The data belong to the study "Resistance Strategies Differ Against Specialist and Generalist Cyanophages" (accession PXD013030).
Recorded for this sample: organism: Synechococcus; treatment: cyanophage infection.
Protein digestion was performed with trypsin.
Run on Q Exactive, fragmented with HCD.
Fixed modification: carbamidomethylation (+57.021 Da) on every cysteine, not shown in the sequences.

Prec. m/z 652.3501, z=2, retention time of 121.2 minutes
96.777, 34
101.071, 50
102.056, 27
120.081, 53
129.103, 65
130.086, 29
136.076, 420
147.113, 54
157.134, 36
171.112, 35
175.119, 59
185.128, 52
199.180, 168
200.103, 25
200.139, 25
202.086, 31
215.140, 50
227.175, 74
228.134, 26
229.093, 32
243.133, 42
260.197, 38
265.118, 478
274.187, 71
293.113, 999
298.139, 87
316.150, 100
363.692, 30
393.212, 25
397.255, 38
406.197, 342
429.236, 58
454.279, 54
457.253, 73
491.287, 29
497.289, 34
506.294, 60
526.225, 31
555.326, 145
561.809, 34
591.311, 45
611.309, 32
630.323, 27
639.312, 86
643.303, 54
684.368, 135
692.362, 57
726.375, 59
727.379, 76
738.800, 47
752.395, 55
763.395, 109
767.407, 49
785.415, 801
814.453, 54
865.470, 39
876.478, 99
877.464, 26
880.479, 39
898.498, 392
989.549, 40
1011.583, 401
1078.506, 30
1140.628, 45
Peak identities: 147.113 y(1) +K; 260.197 y(2) +L; 397.255 y(3) +H; 454.279 y(4) +G; 555.326 y(5) +T; 684.368 y(6) +E; 785.415 y(7) +T; 393.212 y(7)++; 898.498 y(8) +I; 1011.583 y(9) +L; 506.294 y(9)++; 1140.628 y(10) +E; 293.113 b(2) +YE; 406.197 b(3) +L; 129.103 y(1)-H2O; 130.086 y(1)-NH3; 767.407 y(7)-H2O; 497.289 y(9)-H2O++; 561.809 y(10)-H2O++; 265.118 a(2); 199.180 internal-LI-CO; 215.140 internal-IT; 227.175 internal-LI; 243.133 internal-EL; 102.056 immonium E; 136.076 immonium Y
Peptide call: YELITETGHLK, 99%
Monoisotopic mass: 1302.6820 Da
Share of listed intensity explained: 72%
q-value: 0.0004
Measured neutral mass: 1302.686 Da
Stretches of unproven order: none